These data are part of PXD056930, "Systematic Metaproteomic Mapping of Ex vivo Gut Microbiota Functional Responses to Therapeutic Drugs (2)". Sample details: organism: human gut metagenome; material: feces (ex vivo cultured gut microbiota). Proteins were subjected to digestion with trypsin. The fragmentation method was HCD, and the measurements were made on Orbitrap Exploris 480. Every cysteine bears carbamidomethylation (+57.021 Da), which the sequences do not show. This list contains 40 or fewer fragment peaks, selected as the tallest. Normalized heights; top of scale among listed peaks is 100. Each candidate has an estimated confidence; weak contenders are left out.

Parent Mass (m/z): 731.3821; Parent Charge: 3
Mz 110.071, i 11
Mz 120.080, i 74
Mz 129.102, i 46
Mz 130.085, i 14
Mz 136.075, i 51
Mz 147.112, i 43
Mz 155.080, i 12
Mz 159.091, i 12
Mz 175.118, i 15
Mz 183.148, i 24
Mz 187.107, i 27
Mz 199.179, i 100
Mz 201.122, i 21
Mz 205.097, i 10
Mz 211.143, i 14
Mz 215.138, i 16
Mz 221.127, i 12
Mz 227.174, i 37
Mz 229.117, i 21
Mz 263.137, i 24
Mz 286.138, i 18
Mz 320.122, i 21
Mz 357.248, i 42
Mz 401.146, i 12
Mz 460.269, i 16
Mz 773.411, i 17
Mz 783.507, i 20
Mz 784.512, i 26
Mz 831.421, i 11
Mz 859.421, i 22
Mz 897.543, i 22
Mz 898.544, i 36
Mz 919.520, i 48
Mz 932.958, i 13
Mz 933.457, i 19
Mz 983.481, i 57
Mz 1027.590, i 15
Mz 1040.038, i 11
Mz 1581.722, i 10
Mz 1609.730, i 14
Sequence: IITFGPRPQDFFACNAPIK (90%)
Molecular formula: C102H154N26O26S
Monoisotopic mass: 2191.1248 Da
Error: -0.2 ppm
Neutral mass: 2191.124 Da
Residues the ladder does not order: G5-A16, P17-I18
Annotation:
y1 147.112
y3 357.248
y15^2+ 859.421
y16^2+ 932.958
y17^2+ 983.481
b2 227.174
y1-H2O 129.102
y1-NH3 130.085
a2 199.179
GP internal 155.080
PI-CO internal 183.148
FG internal 205.097
PI internal 211.143
IT internal 215.138
immonium F 120.080
y16^2+ 13C 933.457